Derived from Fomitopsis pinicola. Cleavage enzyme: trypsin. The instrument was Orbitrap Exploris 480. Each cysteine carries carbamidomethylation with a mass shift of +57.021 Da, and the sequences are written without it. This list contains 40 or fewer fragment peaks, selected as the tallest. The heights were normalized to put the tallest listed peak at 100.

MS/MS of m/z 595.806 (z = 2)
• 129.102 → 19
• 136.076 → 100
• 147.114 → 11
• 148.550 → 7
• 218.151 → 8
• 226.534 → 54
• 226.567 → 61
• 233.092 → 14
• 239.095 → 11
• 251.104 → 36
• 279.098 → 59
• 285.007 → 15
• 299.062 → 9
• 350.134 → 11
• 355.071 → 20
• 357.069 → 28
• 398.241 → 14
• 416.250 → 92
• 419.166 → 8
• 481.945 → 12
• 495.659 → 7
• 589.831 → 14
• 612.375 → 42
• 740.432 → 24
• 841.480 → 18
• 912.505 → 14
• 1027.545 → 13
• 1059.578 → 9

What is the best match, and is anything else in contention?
{"YDATGAPVPTAK": "99%"}

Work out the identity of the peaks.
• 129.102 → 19 y1-18
• 136.076 → 100 imm Y
• 147.114 → 11 y1
• 148.550 → 7 ?
• 218.151 → 8 y2
• 226.534 → 54 ?
• 226.567 → 61 ?
• 233.092 → 14 ?
• 239.095 → 11 ?
• 251.104 → 36 a2
• 279.098 → 59 b2
• 285.007 → 15 ?
• 299.062 → 9 ?
• 350.134 → 11 b3
• 355.071 → 20 ?
• 357.069 → 28 ?
• 398.241 → 14 y4-18
• 416.250 → 92 y4
• 419.166 → 8 ?
• 481.945 → 12 ?
• 495.659 → 7 ?
• 589.831 → 14 ?
• 612.375 → 42 y6
• 740.432 → 24 y8
• 841.480 → 18 y9
• 912.505 → 14 y10
• 1027.545 → 13 y11
• 1059.578 → 9 ?

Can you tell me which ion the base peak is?
m/z: 136.076 | Ion: imm Y | Description: the immonium ion of tyrosine

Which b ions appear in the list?
b2 and b3.

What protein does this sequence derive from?
40S ribosomal protein S20 (DAEQUDRAFT_703080, A0A165TI18, Daedalea quercina), residues 11 to 22 (shared; other genes: 1).

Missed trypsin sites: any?
The peptide contains none.